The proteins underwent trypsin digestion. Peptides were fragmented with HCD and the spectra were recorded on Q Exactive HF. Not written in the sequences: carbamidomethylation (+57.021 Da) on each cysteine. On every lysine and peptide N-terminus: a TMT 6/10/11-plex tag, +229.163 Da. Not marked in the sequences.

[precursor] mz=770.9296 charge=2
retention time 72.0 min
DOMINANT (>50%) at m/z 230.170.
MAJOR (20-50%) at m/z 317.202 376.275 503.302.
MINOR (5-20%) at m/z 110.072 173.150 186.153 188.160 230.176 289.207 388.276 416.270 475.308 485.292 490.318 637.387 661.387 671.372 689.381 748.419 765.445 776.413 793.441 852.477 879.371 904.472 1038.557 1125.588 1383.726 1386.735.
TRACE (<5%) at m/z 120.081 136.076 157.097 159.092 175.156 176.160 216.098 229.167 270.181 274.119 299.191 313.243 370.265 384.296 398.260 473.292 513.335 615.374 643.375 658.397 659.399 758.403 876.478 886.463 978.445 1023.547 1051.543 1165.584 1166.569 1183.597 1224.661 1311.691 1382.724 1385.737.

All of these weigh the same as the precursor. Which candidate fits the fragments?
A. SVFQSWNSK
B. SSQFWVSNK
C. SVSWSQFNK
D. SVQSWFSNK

C

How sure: firm
Assignments:
120.08,imm. F
159.09,imm. W
216.10,int. SQ
230.17,intact tag
274.12,int. SW
289.21,a1
317.20,b1
376.28,y1
388.28,a2
398.26,b2-H2O
416.27,b2
473.29,y2-NH3
475.31,a3
485.29,b3-H2O
490.32,y2
503.30,b3
637.39,y3
661.39,a4
671.37,b4-H2O
689.38,b4
748.42,y4-NH3
758.40,b5-H2O
765.45,y4
776.41,b5
852.48,y5
876.48,a6
886.46,b6-H2O
904.47,b6
1023.55,a7
1038.56,y6
1051.54,b7
1125.59,y7
1165.58,b8
1224.66,y8